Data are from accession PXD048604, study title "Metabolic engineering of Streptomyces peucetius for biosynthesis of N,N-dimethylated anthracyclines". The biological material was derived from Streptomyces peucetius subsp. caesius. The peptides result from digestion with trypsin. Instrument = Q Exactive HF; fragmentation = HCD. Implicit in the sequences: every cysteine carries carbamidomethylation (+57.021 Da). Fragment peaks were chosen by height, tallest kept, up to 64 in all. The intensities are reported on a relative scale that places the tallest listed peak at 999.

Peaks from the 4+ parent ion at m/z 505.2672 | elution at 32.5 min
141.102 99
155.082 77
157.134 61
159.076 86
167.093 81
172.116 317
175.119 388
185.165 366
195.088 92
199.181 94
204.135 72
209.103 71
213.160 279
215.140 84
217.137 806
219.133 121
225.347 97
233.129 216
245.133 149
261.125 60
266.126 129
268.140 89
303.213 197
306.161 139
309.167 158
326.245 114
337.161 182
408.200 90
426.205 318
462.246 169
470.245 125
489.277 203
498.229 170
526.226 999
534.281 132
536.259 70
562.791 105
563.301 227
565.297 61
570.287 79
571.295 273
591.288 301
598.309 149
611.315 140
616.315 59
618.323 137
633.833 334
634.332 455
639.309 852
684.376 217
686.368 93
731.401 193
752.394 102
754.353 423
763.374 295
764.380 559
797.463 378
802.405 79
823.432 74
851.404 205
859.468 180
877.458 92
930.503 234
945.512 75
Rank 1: (pyro)-QREEIIAAGHAQIEADRK
Posterior probability: 0.85
Also possible: (pyro)-QREEIIAAGHAQLEADRK [0.15]
The sequence fits with Ile and with Leu.
Modified residues: cyclisation to pyroglutamate on the N-terminus; Formula: C85H140N28O29; Calculated monoisotopic mass: 2017.0341 Da; Error: +2.8 ppm; Share of listed intensity explained: 42%; Cleavages seen: 13 of 17; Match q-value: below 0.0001
Peak labels (best match): y2 303.213, y4 489.277, y5 618.323, y6 731.401, y7 859.468, y8 930.503, y9++ 534.281, y10++ 562.791, y11++ 598.309, y12++ 633.833, b2 268.140, b4 526.226, b5 639.309, b6 752.394, b7 823.432, y17-NH3++ 945.512, b8-NH3 877.458, b10-NH3++ 536.259, b11-H2O++ 571.295, a4 498.229, a5 611.315, internal AGH 266.126, internal HAQ 337.161, y12++ isotope 634.332